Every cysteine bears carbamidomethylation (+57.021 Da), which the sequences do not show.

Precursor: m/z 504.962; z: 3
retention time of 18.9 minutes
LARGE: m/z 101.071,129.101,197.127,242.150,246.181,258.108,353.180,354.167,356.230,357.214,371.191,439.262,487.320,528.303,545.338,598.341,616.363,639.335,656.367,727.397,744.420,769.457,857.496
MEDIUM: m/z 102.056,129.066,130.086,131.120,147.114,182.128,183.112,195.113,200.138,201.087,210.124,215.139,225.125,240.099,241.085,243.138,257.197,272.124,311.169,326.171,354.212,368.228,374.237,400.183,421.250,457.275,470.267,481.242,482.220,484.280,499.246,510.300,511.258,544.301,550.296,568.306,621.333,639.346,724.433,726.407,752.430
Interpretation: KKAEAQLQELQVK
Assignment confidence: 99%
Molecular formula: C66H117N19O21 | Theoretical neutral mass: 1511.8671 Da | Cleavages seen: 10 of 12 | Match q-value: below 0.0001 | Order not shown by the fragments: A3-E4
Fragment annotation: 147.114 y1; 246.181 y2; 374.237 y3; 487.320 y4; 616.363 y5; 744.420 y6; 857.496 y7; 257.197 b2; 129.101 b2(2+); 457.275 b4; 528.303 b5; 656.367 b6; 769.457 b7; 130.086 y1-NH3; 356.230 y3-H2O; 357.214 y3-NH3; 726.407 y6-H2O; 727.397 y6-NH3; 484.280 y8-H2O(2+); 439.262 b4-H2O; 510.300 b5-H2O; 639.346 b6-NH3; 752.430 b7-NH3; 200.138 internal KA; 201.087 internal AE; 240.099 internal QE-H2O; 242.150 internal QL; 258.108 internal QE; 272.124 internal AEA; 353.180 internal LQE-H2O; 371.191 internal LQE; 400.183 internal AEAQ; 499.246 internal QLQE; 101.071 imm(Q); 102.056 imm(E)

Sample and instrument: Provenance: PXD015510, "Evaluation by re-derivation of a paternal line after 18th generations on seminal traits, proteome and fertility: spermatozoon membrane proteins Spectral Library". organism=Oryctolagus cuniculus cuniculus. Sample conditions: strain: paternal line R; material: spermatozoa. Enzyme used for proteolysis: trypsin. What were the spectra measured on? TripleTOF 5600.